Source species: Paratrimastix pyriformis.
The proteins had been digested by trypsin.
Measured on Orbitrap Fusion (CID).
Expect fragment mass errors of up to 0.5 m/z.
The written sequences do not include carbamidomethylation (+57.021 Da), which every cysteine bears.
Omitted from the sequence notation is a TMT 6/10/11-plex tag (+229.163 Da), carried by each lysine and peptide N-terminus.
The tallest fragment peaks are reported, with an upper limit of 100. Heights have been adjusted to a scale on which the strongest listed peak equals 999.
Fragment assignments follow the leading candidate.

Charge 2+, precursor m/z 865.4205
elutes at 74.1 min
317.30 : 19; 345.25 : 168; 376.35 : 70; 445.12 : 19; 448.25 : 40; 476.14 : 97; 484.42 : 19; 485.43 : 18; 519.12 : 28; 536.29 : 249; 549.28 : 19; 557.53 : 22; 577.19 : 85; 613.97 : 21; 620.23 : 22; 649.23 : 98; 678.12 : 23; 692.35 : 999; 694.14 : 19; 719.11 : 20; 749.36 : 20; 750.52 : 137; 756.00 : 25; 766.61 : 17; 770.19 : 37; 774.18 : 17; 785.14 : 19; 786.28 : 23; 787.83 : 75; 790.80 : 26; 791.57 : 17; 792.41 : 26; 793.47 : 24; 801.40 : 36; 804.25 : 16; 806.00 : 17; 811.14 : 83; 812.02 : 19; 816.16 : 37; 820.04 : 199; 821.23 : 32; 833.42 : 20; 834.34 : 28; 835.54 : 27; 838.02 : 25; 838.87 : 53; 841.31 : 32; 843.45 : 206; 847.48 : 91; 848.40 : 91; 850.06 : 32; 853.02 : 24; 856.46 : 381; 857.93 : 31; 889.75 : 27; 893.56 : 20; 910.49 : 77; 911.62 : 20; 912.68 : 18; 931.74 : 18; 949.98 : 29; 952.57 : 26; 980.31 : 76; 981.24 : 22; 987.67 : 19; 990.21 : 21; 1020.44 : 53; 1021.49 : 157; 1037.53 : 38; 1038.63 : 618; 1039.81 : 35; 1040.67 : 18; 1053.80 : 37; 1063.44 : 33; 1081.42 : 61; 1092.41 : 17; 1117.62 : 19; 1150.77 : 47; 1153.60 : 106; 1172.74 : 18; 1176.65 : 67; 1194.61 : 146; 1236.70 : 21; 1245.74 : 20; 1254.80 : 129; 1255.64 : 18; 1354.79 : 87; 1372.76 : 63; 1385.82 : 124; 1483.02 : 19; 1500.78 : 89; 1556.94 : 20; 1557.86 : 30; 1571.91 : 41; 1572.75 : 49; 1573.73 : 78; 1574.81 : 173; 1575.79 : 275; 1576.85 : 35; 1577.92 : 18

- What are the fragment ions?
  - 376.35: y1 +K
- 536.29: y2 +C
- 649.23: y3 +I
- 750.52: y4 +T
- 910.49: y5 +C
- 1038.63: y6 +Q
- 1153.60: y7 +D
- 1254.80: y8 +T
- 1385.82: y9 +M
- 345.25: b1 +D
- 476.14: b2 +M
- 577.19: b3 +T
- 692.35: b4 +D
- 980.31: b6 +QC
- 1081.42: b7 +T
- 1194.61: b8 +I
- 1354.79: b9 +C
- 893.56: y5-NH3
- 1020.44: y6-H2O
- 1021.49: y6-NH3
- 1236.70: y8-H2O
- 1063.44: b7-H2O
- 1176.65: b8-H2O
- 448.25: a2
- 792.41: a5
- 856.46: p-H2O 2+
- 911.62: y5 M+1
- 981.24: b6 M+1
- 1039.81: y6 M+1
- 1255.64: y8 M+1

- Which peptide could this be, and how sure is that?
  DMTDQCTICK (confidence 0.99)

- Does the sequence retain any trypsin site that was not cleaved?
  None present.

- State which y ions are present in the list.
  y1, y2, y3, y4, y5, y6, y7, y8 and y9.